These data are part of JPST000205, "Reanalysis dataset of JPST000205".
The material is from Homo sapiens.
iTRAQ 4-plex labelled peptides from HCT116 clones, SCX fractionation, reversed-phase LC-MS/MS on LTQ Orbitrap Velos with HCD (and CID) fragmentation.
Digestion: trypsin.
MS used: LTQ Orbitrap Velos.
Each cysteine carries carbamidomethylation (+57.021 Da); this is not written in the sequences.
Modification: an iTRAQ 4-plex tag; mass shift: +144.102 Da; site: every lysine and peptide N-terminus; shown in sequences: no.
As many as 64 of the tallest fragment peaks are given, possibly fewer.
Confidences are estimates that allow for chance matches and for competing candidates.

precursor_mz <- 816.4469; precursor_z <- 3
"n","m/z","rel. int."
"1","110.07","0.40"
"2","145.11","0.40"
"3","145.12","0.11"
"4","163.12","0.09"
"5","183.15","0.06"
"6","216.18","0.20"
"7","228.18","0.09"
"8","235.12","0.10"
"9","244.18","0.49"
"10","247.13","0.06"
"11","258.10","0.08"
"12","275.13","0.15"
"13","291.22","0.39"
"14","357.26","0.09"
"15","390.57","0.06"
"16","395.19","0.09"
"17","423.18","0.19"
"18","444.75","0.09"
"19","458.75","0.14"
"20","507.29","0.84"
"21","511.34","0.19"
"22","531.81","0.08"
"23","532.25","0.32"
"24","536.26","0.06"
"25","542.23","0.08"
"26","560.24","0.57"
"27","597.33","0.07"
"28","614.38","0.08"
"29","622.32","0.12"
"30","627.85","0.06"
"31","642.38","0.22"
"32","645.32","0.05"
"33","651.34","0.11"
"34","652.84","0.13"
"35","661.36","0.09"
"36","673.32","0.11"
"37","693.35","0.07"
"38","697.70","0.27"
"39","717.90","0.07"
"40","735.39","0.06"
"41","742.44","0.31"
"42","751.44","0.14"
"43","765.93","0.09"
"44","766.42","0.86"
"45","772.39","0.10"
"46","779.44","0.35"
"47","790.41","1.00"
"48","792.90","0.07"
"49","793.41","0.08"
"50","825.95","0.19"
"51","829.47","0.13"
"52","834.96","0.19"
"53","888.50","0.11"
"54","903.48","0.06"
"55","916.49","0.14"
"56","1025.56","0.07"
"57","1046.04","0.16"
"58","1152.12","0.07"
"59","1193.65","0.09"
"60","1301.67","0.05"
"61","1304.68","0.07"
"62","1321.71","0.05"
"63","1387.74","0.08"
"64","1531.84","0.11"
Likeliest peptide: VLPGMHHPIQMKPADSEK
P(correct): 0.99
Modified residues: only the fixed ones; Calculated monoisotopic mass: 2446.3190 Da; Intensity explained: 83%; Cleavages seen: 15 of 17; Protein match: CUGBP Elav-like family member 1 (CELF1, Q92879); Observed mass: 2446.319 Da
Ions assigned:
110.07 H immonium
145.11 cleaved tag
216.18 a1
235.12 int. HP
244.18 b1
247.13 int. HH-CO
275.13 int. HH
291.22 y1
357.26 b2
423.18 int. PGMH
458.75 b7 2+
507.29 y3
511.34 b4
531.81 y7 2+
560.24 int. PGMHH
597.33 y8 2+
614.38 a5
622.32 y4
627.85 b10 2+
642.38 b5
652.84 y9-NH3 2+
661.36 y9 2+
693.35 y5
697.70 y16 3+
717.90 y10 2+
735.39 y17 3+
742.44 int. PIQMK
751.44 a6
766.42 y11 2+
772.39 y6-H2O
779.44 b6
790.41 y6
825.95 y12-H2O 2+
829.47 b12 2+
834.96 y12 2+
888.50 a7
903.48 y13 2+
916.49 b7
1046.04 y16 2+
1193.65 y8
1304.68 y9-NH3
1321.71 y9
1531.84 y11